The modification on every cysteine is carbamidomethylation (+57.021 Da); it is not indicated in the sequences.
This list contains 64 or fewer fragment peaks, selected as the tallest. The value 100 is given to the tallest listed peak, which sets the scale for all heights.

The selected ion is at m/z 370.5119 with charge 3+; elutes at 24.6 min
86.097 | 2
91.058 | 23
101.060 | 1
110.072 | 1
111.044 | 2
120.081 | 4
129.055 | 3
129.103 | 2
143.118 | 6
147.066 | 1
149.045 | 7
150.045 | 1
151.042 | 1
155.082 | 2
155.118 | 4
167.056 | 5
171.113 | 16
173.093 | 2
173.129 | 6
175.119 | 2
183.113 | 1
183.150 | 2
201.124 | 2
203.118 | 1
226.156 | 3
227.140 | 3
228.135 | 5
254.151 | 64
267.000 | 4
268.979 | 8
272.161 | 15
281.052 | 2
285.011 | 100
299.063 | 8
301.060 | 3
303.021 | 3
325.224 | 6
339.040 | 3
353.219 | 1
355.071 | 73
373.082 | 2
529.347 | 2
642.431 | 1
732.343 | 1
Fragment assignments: none made
Match: no confident match
Observed mass: 1108.514 Da

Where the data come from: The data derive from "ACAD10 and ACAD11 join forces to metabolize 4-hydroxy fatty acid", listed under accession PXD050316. In terms of species, the sample is from Homo sapiens. Protease: trypsin. Instrument and fragmentation method: Orbitrap Fusion Lumos, HCD.